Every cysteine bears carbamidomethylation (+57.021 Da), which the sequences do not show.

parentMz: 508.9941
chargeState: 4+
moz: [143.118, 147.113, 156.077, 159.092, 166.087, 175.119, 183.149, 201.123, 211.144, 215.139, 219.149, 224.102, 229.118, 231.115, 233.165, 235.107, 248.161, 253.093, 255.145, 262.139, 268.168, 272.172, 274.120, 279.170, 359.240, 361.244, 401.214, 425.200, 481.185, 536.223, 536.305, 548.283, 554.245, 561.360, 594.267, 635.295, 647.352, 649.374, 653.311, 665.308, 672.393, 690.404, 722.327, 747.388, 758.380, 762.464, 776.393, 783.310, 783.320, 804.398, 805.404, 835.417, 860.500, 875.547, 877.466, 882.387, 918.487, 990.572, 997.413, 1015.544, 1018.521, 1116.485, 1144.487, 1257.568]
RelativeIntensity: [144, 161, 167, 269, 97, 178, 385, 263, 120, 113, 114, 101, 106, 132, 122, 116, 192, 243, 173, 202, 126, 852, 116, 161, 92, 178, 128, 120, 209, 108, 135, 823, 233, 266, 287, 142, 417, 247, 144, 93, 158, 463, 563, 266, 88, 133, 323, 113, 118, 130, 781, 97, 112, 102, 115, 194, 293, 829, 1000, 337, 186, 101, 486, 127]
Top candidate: KHGNCDAVDFLEVFEPR
ID confidence: confident
Competing matches: nothing close
Calculated mass: 2031.9473 Da | Mass error: +0.0 ppm | Explained intensity: 33% | Backbone bonds with an ion: 10 of 16 | Protein: CUB domain-containing protein (NEMVEDRAFT_v1g35437, A7S3E4) | Protein positions: 55-71 | Protein's organism: Nematostella vectensis
Interpreted peaks: b9 (997.413); y2 (272.172); y4 (548.283); b10 (1144.487); y5 (647.352); y6 (776.393); b8 (882.387); y1 (175.119); y2-17 (255.145); y3 (401.214); b11 (1257.568); b7 (783.320); a10 (1116.485); y6-18 (758.380)

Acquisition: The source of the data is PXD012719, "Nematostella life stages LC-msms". Sample origin: Nematostella vectensis. The enzyme used for digestion was trypsin. The spectra were recorded on Q Exactive. Fragments with a clear isotope pattern were recalculated as singly charged ions.